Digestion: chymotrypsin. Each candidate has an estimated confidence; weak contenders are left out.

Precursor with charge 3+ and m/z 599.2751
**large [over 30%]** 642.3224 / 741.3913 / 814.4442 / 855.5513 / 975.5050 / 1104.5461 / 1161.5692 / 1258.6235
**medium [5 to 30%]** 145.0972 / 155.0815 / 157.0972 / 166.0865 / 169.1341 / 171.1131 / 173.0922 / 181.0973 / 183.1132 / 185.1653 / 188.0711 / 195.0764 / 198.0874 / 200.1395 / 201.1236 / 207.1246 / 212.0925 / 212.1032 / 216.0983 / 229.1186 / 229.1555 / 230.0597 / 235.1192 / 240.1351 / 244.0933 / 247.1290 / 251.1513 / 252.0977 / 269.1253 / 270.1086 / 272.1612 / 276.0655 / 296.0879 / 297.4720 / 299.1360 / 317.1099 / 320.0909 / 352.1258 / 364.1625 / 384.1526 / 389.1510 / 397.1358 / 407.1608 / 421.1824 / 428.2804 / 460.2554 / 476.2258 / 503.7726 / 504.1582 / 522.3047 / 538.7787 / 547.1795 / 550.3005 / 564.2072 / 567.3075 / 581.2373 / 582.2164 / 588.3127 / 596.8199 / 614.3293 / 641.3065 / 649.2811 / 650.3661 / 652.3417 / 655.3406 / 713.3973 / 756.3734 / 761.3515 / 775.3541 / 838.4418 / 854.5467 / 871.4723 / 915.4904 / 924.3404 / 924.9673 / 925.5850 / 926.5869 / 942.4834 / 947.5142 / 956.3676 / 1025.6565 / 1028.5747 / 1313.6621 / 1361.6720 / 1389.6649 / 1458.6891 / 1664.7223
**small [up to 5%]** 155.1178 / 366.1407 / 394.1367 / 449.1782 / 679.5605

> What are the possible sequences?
{"DRIQEVPHEGPMC(cam)DL": "high"}

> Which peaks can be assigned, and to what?
y2 247.1290, y3 407.1608, b5 642.3224, b6 741.3913, b7 838.4418, b8 975.5050, b9 1104.5461, b10 1161.5692, b11 1258.6235, b12 1389.6649, b13++ 775.3541, b14 1664.7223, y2-H2O 229.1186, y3-H2O 389.1510, a5 614.3293, a6 713.3973, a8 947.5142, a12 1361.6720, internal PHE 364.1625, internal PHEG 421.1824, internal PMC(cam)D 504.1582, internal PHEGPM 649.2811